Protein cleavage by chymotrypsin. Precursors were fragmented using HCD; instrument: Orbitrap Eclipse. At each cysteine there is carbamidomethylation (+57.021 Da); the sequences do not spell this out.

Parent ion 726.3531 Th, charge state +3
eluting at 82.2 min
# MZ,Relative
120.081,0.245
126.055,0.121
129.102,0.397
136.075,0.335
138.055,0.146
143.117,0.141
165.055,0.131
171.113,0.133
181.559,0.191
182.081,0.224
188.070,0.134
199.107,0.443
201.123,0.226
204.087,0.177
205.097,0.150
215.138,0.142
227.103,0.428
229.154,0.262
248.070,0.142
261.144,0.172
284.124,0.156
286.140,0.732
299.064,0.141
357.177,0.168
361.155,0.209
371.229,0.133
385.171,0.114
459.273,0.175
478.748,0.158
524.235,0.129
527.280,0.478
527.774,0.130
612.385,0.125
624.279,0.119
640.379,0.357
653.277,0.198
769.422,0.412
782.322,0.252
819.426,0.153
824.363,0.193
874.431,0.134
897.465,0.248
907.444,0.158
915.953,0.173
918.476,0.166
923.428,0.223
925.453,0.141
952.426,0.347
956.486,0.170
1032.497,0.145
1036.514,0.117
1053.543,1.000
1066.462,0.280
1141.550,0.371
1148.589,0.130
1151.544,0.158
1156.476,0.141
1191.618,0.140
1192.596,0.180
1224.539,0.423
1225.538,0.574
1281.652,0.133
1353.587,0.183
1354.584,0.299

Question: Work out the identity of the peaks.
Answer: {"y1 +Y": 182.081, "y5": 624.279, "y7 +EA": 824.363, "y8 +V": 923.428, "y9 +L": 1036.514, "y10 +D": 1151.544, "b6": 640.379, "b7 +E": 769.422, "b10 +QED": 1141.550, "b16^2+": 874.431, "b17-H2O^2+": 915.953, "a6": 612.385, "immonium F": 120.081, "immonium Y": 136.075}

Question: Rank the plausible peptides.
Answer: ERIAGLEQEDLVEAHGTFY - confident, 99%

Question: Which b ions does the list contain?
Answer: b6, b7, b10 and b16.

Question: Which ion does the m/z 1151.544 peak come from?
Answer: The peak at m/z 1151.544 is y10: the last 10 residues (DLVEAHGTFY), charge 1+.